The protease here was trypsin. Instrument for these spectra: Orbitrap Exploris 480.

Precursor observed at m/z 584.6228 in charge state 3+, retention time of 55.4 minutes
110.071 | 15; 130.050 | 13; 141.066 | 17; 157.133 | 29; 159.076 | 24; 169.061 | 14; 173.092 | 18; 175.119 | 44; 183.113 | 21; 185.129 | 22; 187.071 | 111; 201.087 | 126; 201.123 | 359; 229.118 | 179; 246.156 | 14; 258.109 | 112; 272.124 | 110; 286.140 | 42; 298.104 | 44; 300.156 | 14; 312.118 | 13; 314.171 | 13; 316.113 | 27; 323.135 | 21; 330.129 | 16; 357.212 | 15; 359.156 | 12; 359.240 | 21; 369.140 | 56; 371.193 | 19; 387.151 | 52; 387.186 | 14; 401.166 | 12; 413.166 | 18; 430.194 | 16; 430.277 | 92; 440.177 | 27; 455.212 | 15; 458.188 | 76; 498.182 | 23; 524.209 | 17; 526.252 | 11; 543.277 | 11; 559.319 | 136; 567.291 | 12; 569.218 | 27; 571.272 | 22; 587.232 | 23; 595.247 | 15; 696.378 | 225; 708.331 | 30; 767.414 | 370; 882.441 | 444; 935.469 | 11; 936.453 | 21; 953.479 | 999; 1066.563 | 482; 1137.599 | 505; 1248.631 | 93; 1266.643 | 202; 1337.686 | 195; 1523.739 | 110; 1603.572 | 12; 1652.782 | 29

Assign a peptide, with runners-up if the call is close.
VEGEAEAIADAHEALAR
Est. probability: 0.99

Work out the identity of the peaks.
* 110.071 = immonium H
* 157.133 = int. AI-28
* 159.076 = int. EG-28
* 169.061 = int. EG-18
* 173.092 = int. EA-28
* 175.119 = y1
* 185.129 = int. AI
* 187.071 = int. EG
* 201.087 = int. EA
* 201.123 = a2
* 229.118 = b2
* 246.156 = y2
* 258.109 = int. GEA
* 272.124 = int. AEA
* 286.140 = b3
* 298.104 = int. EGE-18
* 300.156 = int. IAD
* 312.118 = int. EAE-18
* 314.171 = int. EAI
* 316.113 = int. EGE
* 330.129 = int. EAE
* 359.240 = y3
* 371.193 = int. AIAD
* 387.151 = int. EGEA
* 401.166 = int. EAEA
* 430.277 = y4
* 559.319 = y5
* 696.378 = y6
* 767.414 = y7
* 882.441 = y8
* 935.469 = y9-18
* 936.453 = y9-17
* 953.479 = y9
* 1066.563 = y10
* 1137.599 = y11
* 1248.631 = y12-18
* 1266.643 = y12
* 1337.686 = y13
* 1523.739 = y15
* 1652.782 = y16

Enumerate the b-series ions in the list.
b2 and b3.

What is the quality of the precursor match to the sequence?
The error is -1.2 ppm, given a calculated m/z of 584.6235.

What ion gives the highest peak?
Identity of m/z 953.479: y9 - the last 9 residues (ADAHEALAR), charge 1+.

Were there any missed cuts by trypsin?
Zero missed sites.